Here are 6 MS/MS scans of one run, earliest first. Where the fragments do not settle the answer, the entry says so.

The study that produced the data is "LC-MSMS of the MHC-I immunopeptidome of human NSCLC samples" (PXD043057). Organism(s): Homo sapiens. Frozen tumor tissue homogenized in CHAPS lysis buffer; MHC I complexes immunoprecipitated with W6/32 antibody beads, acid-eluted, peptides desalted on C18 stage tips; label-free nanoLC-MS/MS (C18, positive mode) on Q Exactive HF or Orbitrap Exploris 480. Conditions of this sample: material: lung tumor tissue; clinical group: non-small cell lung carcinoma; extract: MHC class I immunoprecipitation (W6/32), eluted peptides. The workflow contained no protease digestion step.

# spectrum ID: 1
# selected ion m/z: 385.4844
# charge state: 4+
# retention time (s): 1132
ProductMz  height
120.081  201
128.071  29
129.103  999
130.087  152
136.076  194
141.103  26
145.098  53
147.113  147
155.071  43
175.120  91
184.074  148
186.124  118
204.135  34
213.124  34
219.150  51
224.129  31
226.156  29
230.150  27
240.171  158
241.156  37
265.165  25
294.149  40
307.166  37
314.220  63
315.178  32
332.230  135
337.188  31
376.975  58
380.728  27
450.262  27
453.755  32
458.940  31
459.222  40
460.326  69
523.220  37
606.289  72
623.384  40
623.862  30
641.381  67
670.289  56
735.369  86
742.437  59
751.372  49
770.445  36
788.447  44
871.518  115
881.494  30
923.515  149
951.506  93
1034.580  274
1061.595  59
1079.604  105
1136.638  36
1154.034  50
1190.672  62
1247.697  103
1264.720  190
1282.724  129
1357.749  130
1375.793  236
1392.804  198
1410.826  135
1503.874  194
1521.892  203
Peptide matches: {"KENLRKFYKGKK": "99%"}
PTMs: none
Chemical formula: C71H119N21O17
Mass error: -0.5 ppm
Bonds covered: 7 of 11
Organism: Homo sapiens
Fragment assignments: 120.081 = imm(F), 129.103 = y1-H2O, 130.087 = y1-NH3, 136.076 = imm(Y), 147.113 = y1, 230.150 = a2, 314.220 = y3-H2O, 332.230 = y3, 450.262 = b7-NH3++, 460.326 = y4, 623.384 = y5, 623.862 = b10-H2O++, 641.381 = b5, 1061.595 = b8-H2O, 1079.604 = b8, 1190.672 = b9-NH3, 1247.697 = b10-NH3, 1264.720 = b10, 1375.793 = b11-NH3, 1392.804 = b11, 1410.826 = y11

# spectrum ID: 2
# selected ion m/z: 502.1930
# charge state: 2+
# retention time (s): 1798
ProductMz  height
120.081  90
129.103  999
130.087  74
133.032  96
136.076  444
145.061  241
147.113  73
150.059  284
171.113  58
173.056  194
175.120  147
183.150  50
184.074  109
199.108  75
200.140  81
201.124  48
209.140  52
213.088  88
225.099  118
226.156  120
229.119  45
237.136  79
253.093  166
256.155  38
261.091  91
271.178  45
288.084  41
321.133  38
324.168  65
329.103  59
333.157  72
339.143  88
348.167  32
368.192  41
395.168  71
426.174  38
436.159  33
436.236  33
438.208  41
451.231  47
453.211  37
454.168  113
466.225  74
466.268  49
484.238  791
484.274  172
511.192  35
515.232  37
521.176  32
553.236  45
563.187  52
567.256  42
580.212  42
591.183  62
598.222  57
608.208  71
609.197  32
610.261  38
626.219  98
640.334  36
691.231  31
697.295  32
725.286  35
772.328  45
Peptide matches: {"DGDNSHVEM": "95%"}
PTMs: none
Chemical formula: C38H58N12O18S
Mass error: +0.2 ppm
Bonds covered: 6 of 8
Organism: Homo sapiens
Fragment assignments: 145.061 = a2, 150.059 = y1, 173.056 = b2, 261.091 = y2-H2O, 288.084 = b3, 515.232 = y4, 598.222 = a6, 608.208 = b6-H2O, 609.197 = b6-NH3, 626.219 = b6, 697.295 = a7, 725.286 = b7

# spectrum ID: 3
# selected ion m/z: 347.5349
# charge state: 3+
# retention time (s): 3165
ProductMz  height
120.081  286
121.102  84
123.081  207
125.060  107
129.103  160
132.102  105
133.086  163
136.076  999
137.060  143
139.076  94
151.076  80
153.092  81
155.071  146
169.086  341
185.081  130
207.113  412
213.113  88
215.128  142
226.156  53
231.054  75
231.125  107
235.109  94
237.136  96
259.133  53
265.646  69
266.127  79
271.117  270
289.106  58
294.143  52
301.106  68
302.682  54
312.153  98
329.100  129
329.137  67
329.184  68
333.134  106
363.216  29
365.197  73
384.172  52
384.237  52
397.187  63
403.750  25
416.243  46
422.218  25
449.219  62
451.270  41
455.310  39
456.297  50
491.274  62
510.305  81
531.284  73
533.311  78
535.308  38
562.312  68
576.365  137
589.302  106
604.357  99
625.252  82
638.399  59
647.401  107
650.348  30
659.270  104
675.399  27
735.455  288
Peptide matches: {"AYAPKHQLL": "90%"}
PTMs: none
Chemical formula: C49H77N13O12
Mass error: +1.3 ppm
Bonds covered: 5 of 8
Organism: Homo sapiens
Fragment assignments: 132.102 = y1, 136.076 = imm(Y), 207.113 = a2, 235.109 = b2, 363.216 = internal PKH, 403.750 = y7++, 491.274 = internal PKHQ, 510.305 = y4, 604.357 = internal PKHQL, 638.399 = y5, 650.348 = b6-H2O, 735.455 = y6

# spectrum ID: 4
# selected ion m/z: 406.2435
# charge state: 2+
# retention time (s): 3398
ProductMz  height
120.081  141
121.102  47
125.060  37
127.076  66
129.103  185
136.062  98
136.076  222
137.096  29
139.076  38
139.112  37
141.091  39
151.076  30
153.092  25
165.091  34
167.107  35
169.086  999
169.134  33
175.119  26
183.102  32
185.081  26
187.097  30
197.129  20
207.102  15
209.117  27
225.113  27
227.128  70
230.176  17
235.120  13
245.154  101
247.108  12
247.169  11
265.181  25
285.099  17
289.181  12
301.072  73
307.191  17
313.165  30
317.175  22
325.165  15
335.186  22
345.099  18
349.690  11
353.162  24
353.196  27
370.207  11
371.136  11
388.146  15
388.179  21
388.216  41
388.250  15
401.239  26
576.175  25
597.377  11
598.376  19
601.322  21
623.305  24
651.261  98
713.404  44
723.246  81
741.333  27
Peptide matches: unknown

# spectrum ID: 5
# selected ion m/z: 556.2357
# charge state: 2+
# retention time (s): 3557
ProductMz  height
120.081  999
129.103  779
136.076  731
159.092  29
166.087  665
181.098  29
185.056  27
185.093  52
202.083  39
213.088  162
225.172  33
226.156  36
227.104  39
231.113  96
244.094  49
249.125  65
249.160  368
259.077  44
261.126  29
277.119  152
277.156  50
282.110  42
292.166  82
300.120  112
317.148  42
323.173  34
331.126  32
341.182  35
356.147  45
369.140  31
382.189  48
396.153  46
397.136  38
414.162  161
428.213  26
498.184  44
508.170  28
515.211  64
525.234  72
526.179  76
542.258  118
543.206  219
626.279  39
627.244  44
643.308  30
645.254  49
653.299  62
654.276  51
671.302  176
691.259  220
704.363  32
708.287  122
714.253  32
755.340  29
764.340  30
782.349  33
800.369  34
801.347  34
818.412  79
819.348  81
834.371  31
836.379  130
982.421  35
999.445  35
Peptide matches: unassigned

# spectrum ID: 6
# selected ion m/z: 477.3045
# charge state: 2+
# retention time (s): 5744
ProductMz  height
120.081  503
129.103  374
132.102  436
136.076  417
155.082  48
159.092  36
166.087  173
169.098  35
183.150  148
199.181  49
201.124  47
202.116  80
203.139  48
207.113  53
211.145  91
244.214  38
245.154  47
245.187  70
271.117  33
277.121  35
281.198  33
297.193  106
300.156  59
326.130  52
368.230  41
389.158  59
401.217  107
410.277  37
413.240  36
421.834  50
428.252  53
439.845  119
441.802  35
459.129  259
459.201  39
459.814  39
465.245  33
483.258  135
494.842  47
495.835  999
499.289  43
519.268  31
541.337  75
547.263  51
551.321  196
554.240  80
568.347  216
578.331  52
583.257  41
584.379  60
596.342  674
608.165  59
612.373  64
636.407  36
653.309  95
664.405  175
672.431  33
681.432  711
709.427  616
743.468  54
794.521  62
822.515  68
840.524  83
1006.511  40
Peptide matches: {"LPAKADLLL": "98%"}
PTMs: none
Chemical formula: C45H80N10O12
Mass error: -1.3 ppm
Bonds covered: 7 of 8
Organism: Homo sapiens
Fragment assignments: 132.102 = y1, 183.150 = a2, 211.145 = b2, 245.187 = y2, 297.193 = internal PAK, 300.156 = internal ADL, 368.230 = internal PAKA, 410.277 = b4, 413.240 = internal ADLL, 428.252 = internal KADL, 483.258 = internal PAKAD, 568.347 = a6, 578.331 = b6-H2O, 596.342 = b6, 672.431 = y6, 681.432 = a7, 709.427 = b7, 743.468 = y7, 794.521 = a8, 822.515 = b8, 840.524 = y8